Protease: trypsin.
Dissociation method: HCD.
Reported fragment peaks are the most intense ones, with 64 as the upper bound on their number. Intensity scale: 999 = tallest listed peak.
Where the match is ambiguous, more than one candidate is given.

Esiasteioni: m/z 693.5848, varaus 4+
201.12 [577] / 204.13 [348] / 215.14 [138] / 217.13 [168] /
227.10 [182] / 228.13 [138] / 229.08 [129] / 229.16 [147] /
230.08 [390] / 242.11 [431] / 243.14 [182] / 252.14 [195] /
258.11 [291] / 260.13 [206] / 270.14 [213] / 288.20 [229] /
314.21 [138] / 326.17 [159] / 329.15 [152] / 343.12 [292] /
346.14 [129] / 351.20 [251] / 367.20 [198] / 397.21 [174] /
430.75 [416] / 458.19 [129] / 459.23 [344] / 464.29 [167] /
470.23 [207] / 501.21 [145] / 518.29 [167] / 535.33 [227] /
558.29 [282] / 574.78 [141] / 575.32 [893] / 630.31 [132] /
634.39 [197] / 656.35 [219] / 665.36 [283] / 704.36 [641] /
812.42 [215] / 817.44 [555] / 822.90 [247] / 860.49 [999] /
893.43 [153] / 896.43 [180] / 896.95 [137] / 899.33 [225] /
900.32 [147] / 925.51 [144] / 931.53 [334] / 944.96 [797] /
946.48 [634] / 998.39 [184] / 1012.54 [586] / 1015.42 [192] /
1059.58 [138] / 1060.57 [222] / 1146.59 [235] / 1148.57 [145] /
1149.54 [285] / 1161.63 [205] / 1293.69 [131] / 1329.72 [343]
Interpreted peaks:
| m/z | ion |
|---|---|
| 204.13 | y2 +GK |
| 351.20 | y3 +F |
| 464.29 | y4 +L |
| 535.33 | y5 +A |
| 634.39 | y6 +V |
| 860.49 | y8 +PE |
| 430.75 | y8++ |
| 931.53 | y9 +A |
| 1060.57 | y10 +E |
| 1161.63 | y11 +T |
| 1329.72 | y13 +PA |
| 665.36 | y13++ |
| 229.08 | b2 +[Acetyl]-AD |
| 343.12 | b3 +N |
| 1015.42 | b9 |
| 518.29 | y5-NH3 |
| 656.35 | y13-H2O++ |
| 899.33 | b8-NH3 |
| 998.39 | b9-NH3 |
| 252.14 | int PAT-H2O |
| 258.11 | int ADA |
| 270.14 | int PAT |
| 326.17 | int PEV |
| 329.15 | int ADAA |
| 397.21 | int APEV |
| 470.23 | int PATEA |
First choice: [Acetyl]-ADNWGSENVVADAAPATEAPEVALFGK
Confidence in the match: 0.99
Modified residues: acetylation on the N-terminus | Precursor error: +0.5 ppm | Intensity explained: 39% | Bond coverage: 13 of 26 | Measured neutral mass: 2770.310 Da